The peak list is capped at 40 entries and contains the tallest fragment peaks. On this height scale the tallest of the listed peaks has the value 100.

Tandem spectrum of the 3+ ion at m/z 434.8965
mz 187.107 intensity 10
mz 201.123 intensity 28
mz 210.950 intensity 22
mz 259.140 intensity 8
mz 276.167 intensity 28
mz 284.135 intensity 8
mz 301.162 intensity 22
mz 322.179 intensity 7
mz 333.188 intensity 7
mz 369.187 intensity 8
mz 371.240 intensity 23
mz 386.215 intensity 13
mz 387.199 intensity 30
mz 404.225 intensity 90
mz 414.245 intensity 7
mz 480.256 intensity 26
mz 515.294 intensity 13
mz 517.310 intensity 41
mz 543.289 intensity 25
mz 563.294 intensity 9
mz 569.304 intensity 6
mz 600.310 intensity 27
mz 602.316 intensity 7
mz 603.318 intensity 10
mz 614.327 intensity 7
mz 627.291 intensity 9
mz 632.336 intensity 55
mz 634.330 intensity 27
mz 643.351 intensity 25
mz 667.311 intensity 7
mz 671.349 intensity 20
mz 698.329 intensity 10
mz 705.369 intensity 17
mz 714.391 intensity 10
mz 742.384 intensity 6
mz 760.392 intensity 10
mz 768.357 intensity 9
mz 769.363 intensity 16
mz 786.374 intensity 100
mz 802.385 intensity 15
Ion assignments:
| m/z | ion |
|---|---|
| 276.17 | y2 +TR |
| 404.23 | y3 +Q |
| 517.31 | y4 +I |
| 632.34 | y5 +D |
| 760.39 | y7 +GA |
| 301.16 | b3 +GSR |
| 414.25 | b4 +L |
| 543.29 | b5 +E |
| 600.31 | b6 +G |
| 671.35 | b7 +A |
| 786.37 | b8 +D |
| 259.14 | y2-NH3 |
| 386.22 | y3-H2O |
| 387.20 | y3-NH3 |
| 614.33 | y5-H2O |
| 742.38 | y7-H2O |
| 284.14 | b3-NH3 |
| 768.36 | b8-H2O |
| 515.29 | a5 |
| 643.35 | a7 |
Assignment: GSRLEGADIQTR - 99%
Modifications: none
Molecular formula: C52H91N19O20
Error: -0.8 ppm
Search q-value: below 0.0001
Neutral mass: 1301.668 Da
Residues whose order the peaks leave open: G1-R3, T11-R12
Another precursor seems to contribute: VAAM(+15.99)FSAR, 2+, precursor 434.72. Ions: y3 333.19, y4 480.26, y5 627.29, y6 698.33, y7 769.36

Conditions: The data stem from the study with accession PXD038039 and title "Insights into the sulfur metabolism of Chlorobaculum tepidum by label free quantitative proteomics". Sample from Chlorobaculum tepidum TLS. Experimental condition: material: whole cell lysate; time: 20 hours post incubation. The digest was prepared with trypsin. Fragmentation was carried out by HCD.